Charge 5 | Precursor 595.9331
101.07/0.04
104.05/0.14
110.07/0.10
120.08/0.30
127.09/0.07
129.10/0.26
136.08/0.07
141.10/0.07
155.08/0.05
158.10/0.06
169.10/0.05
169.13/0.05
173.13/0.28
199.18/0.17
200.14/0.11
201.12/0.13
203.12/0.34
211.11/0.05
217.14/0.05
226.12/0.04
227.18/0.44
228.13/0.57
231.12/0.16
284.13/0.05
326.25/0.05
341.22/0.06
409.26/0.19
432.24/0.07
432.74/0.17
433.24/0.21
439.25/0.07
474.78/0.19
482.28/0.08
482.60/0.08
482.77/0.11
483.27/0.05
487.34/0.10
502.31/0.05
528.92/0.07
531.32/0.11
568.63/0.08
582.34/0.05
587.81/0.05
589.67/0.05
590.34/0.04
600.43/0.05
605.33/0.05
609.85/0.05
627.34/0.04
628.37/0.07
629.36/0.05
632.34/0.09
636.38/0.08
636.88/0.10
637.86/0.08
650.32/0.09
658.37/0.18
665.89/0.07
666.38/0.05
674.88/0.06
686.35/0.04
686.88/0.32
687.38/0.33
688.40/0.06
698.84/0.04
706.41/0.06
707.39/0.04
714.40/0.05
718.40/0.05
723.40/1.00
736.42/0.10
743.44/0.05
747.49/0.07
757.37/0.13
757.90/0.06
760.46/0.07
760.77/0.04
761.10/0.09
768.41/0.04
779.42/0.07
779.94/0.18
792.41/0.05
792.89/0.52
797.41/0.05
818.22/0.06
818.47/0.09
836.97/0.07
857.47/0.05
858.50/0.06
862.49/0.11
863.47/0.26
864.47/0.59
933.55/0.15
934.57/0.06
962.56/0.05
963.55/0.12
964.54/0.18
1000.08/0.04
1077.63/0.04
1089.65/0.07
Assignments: y4 487.34; y5 +L 600.43; y6 +F 747.49; y8 +AD 933.55; y10 +GV 1089.65; y11++ +E 609.85; y12++ +P 658.37; y12+++ 439.25; y13++ +G 686.88; y14++ +V 736.42; y16++ +NQ 857.47; b2 +MV 231.12; y1-H2O 129.10; y3-NH3++ 200.14; a2 203.12; Q immonium 101.07; M immonium 104.05; H immonium 110.07; F immonium 120.08; y13++ 13C 687.38
Top candidate: MVLMAGLHKAPLNQVGPEGVADFLAIRK
Probability: 0.90
PTMs: none
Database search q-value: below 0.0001
Source protein: Class II aldolase/adducin family protein (Amuc_1829, B2UN36)
Species: Akkermansia muciniphila
Residues the ladder does not order: M1-V2, L3-L12, N13-Q14, G19-V20, A21-D22, A25-K28

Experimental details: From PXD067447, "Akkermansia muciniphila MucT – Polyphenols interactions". The sample was prepared from Akkermansia muciniphila ATCC BAA-835. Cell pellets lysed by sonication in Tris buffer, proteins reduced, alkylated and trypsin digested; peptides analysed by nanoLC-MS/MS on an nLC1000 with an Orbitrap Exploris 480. Recorded for this sample: strain: MucT (ATCC BAA-835); material: cells; medium: basal medium; treatment: vehicle control; time: 21 h. The proteins underwent trypsin digestion. Acquisition: HCD on Orbitrap Exploris 480.